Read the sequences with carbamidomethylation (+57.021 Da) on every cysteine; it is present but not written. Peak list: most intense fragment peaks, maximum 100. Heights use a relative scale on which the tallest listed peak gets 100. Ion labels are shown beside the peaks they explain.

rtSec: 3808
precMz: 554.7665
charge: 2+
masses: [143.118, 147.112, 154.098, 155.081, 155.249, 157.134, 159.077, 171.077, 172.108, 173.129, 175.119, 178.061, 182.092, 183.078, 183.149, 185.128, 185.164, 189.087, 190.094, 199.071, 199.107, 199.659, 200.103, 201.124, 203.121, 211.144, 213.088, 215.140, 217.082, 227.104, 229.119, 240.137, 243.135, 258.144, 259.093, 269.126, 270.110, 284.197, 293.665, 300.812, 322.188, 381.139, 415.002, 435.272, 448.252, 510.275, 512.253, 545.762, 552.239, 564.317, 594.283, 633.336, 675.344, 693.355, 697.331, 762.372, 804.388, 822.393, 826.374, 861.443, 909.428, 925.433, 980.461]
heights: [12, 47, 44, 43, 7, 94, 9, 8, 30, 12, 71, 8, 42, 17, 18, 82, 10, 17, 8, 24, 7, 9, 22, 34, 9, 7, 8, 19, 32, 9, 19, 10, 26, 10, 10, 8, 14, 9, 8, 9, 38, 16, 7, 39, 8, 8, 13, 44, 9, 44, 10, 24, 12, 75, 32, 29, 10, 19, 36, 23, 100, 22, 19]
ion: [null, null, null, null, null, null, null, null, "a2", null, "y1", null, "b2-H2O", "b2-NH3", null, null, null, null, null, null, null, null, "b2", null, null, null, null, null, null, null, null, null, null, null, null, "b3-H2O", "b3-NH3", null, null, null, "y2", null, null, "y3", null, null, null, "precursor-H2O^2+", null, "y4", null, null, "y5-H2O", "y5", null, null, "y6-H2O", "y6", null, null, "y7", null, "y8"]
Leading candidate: QASEEELFR, probability 99%
Modifications: none; Elemental formula: C47H73N13O18; Theoretical neutral mass: 1107.5197 Da; Cleavages seen: 8 of 8; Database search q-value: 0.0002; Residues whose order the peaks leave open: none

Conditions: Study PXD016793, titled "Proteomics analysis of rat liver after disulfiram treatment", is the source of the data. Species of origin: Rattus norvegicus. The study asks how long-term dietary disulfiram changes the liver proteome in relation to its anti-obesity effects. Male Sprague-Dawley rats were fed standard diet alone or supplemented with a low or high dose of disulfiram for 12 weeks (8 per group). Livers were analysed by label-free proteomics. Recorded for this sample: strain: Sprague-Dawley; material: liver; treatment: none (standard diet alone); dose: 0 mg/kg body weight; medium: standard diet; time: 12 weeks. Enzymatic digestion was performed using trypsin. Instrument: Q Exactive (fragmentation by HCD).